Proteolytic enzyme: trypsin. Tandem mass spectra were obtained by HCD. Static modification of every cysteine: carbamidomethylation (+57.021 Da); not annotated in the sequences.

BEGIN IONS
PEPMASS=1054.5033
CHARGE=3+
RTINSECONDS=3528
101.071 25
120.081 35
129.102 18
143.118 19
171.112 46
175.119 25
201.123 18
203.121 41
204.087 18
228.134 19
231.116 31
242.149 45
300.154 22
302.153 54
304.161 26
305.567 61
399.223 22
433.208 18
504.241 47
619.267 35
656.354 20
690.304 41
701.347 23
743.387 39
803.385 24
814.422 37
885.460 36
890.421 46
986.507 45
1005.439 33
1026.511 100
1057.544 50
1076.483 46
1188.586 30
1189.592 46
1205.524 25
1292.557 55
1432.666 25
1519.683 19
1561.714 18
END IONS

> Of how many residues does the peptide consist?
It contains 28 residues.

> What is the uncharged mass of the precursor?
3160.488 Da, i.e. (m/z − 1.00728) × 3.

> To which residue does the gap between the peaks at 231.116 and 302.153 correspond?
The spacing comes out at 71.037. That corresponds to alanine (A), residue mass 71.037.

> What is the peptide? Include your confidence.
1. MVALMQEKNDLQLQVQSEADSLADAEER, probability 0.99

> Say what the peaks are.
101.071 = imm. Q, 143.118 = int(VA-CO), 171.112 = int(VA), 175.119 = y1, 201.123 = int(SL), 203.121 = a2, 228.134 = int(QV), 231.116 = b2, 242.149 = int(LQ), 300.154 = int(LAD), 302.153 = b3, 304.161 = y2, 433.208 = y3, 504.241 = y4, 619.267 = y5, 690.304 = y6, 701.347 = b12^2, 803.385 = b7, 890.421 = y8, 1005.439 = y9, 1076.483 = y10, 1205.524 = y11, 1292.557 = y12, 1519.683 = y14

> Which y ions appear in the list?
y1, y2, y3, y4, y5, y6, y8, y9, y10, y11, y12 and y14.

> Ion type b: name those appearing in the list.
b2, b3, b7 and b12.